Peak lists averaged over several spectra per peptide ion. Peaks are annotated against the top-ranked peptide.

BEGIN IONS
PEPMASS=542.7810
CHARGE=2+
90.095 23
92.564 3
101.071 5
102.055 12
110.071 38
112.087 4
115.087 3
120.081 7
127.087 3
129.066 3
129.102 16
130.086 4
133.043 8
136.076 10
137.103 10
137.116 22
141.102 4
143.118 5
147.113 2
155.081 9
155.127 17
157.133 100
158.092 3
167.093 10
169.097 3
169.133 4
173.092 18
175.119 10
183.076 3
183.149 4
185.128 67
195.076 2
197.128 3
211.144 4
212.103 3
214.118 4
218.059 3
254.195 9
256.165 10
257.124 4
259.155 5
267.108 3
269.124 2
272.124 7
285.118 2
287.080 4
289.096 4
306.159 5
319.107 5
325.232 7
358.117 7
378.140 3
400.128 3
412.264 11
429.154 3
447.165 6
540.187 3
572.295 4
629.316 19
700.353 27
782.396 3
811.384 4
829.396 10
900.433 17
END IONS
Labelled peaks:
155.127: y1
254.195: y2
325.232: y3
412.264: y4
572.295: y5
629.316: y6
700.353: y7
829.396: y8
900.433: y9
185.128: b2
256.165: b3
137.116: y1-H2O
306.159: y6-H2O^2
811.384: y8-H2O
157.133: a2
101.071: int. AG-CO
129.066: int. AG
218.059: int. GC[+57.0215]
272.124: int. AEA
289.096: int. AGC[+57.0215]
319.107: int. C[+57.0215]SA
102.055: imm(E)
133.043: imm(C(cam))
Call: ALAEAGC[+57.0215]SAVK[+8.0142] 0.99
Mods: carbamidomethylation on C7 and a heavy SILAC label on K11
Molecular formula: C38[13C]6H77N11[15N]2O16S
Calculated mass: 1083.5474 Da
Protein match: Inosine-5'-monophosphate dehydrogenase (guaB, P0ADG7)
Location: 286-296
Species: Escherichia coli
Order not shown by the fragments: A1-L2

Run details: The sample was taken from Escherichia coli. The fragmentation method was HCD.